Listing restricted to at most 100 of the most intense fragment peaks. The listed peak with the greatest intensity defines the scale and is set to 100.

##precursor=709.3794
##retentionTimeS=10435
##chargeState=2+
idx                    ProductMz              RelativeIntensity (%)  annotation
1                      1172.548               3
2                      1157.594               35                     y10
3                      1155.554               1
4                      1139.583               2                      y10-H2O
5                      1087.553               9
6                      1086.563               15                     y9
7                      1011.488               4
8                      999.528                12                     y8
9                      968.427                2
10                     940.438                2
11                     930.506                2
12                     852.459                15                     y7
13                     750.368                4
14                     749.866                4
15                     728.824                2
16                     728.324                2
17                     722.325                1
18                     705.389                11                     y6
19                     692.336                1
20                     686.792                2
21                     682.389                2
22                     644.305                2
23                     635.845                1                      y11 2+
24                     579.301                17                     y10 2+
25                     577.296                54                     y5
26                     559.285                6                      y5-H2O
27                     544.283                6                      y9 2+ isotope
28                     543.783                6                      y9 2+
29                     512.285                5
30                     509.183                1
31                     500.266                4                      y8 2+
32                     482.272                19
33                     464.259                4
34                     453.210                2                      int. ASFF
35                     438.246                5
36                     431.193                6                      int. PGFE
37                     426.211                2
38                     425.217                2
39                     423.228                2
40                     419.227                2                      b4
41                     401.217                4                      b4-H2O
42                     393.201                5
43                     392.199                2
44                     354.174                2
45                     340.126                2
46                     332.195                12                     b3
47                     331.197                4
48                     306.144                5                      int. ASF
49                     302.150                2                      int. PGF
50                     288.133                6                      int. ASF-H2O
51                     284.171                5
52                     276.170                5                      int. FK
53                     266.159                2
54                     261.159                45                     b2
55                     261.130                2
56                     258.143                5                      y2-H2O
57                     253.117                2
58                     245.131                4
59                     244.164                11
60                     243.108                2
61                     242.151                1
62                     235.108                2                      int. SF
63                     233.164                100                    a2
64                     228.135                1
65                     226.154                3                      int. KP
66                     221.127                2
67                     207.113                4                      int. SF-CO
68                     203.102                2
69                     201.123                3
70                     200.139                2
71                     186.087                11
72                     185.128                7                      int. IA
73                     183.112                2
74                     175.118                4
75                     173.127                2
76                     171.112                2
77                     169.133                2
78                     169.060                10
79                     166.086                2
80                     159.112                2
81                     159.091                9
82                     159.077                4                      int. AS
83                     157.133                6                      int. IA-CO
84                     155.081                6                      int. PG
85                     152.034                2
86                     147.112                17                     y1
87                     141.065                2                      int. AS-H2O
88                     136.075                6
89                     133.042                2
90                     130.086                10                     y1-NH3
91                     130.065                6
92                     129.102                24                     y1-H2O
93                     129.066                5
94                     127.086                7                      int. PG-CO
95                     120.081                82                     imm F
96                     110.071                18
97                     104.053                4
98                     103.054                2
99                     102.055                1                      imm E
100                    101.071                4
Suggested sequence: FIASFFKPGFEK (confidence 0.99)
Modifications: none | Formula: C72H100N14O16 | Precursor error: +0.1 ppm | Intensity explained: 70% | Cleavages seen: 8 of 11 | Protein: Zinc finger C3H1 domain-containing protein (ZFC3H1, O60293) | Observed mass: 1416.744 Da | Order not fixed by the main ion series: P8-E11

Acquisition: Taxonomy: Homo sapiens. Experimental condition: strain: K562; treatment: none (nuclear proteome); extract: nuclear extract, FASP digest; method: label-free, SAX fractionation; fraction: SAX pH 8. Cleaved with trypsin. Acquired with HCD fragmentation.